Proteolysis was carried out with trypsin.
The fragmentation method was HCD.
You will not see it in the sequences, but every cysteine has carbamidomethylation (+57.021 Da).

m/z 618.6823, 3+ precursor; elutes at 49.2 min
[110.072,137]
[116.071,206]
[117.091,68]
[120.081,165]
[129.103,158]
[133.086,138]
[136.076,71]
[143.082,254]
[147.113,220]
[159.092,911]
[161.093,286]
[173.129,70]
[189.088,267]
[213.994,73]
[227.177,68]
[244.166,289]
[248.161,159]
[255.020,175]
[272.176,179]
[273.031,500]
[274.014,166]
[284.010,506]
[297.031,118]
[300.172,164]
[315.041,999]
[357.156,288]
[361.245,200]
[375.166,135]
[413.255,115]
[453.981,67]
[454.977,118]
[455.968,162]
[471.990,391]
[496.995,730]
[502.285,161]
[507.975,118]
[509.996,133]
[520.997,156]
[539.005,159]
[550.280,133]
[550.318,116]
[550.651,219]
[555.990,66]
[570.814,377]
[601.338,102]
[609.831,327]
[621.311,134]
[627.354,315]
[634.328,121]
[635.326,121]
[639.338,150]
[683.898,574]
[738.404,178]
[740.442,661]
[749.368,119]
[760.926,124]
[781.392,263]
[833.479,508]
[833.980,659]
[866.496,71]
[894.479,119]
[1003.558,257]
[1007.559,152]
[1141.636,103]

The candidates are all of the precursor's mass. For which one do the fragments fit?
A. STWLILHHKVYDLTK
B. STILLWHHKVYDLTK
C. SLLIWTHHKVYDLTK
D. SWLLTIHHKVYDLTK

STWLILHHKVYDLTK, option A.

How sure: almost certain, 99%
Fragment matches: imm H 110.072, y2-NH3^2 116.071, y1-H2O 129.103, imm Y 136.076, y1 147.113, imm W 159.092, a2 161.093, b2 189.088, int LI 227.177, y2 248.161, int WL-CO 272.176, int WL 300.172, b3-H2O 357.156, y3 361.245, b3 375.166, int WLI 413.255, y8^2 502.285, y13^3 555.990, y9^2 570.814, b5 601.338, y10^2 627.354, y5 639.338, y11^2 683.898, y6 738.404, y12^2 740.442, y13^2 833.479, y13^2+i 833.980, y7 866.496, y8 1003.558